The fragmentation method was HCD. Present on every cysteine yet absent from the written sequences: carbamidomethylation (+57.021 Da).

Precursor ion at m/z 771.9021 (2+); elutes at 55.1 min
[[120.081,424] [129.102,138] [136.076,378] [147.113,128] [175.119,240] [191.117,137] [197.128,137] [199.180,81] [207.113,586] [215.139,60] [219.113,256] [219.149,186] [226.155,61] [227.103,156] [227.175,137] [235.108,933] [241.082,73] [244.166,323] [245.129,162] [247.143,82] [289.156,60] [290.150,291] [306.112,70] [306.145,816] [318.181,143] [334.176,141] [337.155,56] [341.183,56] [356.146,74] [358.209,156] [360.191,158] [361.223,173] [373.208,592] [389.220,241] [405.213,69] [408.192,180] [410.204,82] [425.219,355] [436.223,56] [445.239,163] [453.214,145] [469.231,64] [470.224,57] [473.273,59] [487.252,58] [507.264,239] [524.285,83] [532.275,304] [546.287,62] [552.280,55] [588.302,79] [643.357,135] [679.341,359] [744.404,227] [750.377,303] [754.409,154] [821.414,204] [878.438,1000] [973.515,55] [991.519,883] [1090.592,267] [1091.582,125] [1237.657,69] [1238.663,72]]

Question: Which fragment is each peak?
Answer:
120.08  immonium F
129.10  y_1-H2O
136.08  immonium Y
147.11  y_1
191.12  int. AF-CO
207.11  a_2
219.11  int. AF
219.15  int. FV-CO
226.16  y_2-H2O
235.11  b_2
244.17  y_2
247.14  int. FV
290.15  int. AAF
306.15  b_3
318.18  int. AFV
341.18  y_3-NH3
358.21  y_3
389.22  int. AAFV
425.22  a_4
445.24  y_4
453.21  b_4
524.29  a_5
532.28  y_5
552.28  b_5
679.34  y_6
750.38  y_7
821.41  y_8
878.44  y_9
973.52  y_10-H2O
991.52  y_10
1090.59  y_11
1237.66  y_12
1238.66  y_12 iso1

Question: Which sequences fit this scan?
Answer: YAAFVLGAAFSSNPK (secure, 99%)

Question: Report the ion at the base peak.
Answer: At m/z 878.438 the ion is y_9, which denotes the last 9 residues (GAAFSSNPK), charge 1+.

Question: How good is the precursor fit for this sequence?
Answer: The calculated value is m/z 771.9012, and the resulting error is +1.2 ppm.